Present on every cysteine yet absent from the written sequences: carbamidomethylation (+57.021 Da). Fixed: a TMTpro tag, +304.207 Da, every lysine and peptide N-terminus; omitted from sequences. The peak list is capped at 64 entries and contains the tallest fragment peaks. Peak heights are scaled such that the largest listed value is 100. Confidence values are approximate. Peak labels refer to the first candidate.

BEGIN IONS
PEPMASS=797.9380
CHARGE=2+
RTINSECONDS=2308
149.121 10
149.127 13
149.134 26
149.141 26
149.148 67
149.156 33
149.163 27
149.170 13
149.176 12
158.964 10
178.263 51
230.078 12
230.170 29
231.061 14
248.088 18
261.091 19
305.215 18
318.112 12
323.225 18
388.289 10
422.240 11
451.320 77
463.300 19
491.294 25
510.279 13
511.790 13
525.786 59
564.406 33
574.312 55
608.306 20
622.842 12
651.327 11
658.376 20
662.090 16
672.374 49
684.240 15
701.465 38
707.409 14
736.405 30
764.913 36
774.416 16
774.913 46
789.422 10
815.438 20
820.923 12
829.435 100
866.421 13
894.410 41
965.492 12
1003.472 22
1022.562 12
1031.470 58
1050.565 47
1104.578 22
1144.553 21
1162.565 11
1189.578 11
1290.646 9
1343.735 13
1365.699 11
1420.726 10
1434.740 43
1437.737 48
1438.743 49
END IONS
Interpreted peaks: [(451.32, "y1 +K"), (564.41, "y2 +L"), (701.47, "y3 +H"), (1104.58, "y6 +CNE"), (491.29, "b1 +W"), (651.33, "b2 +C"), (894.41, "b4 +NE"), (1031.47, "b5 +H"), (1144.55, "b6 +L"), (463.30, "a1"), (866.42, "a4"), (1003.47, "a5"), (789.42, "parent-NH3^2+"), (305.22, "cleaved tag")]
Call: WCNEHLK - 99%
Modifications: only the fixed ones; Elemental formula: C59[13C]14H113N15[15N]4O18S; Precursor error: +2.0 ppm; Share of listed intensity explained: 25%; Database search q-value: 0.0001; Neutral mass: 1593.861 Da

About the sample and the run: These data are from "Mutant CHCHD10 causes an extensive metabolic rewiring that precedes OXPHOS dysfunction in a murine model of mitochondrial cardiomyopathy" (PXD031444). The sample originates from Mus musculus. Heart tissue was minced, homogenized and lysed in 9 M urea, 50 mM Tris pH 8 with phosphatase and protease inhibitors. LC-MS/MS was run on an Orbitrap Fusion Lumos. The sample: material: heart. The digestion used trypsin. The peptide ions were fragmented by HCD; the mass spectrometer was Orbitrap Fusion Lumos.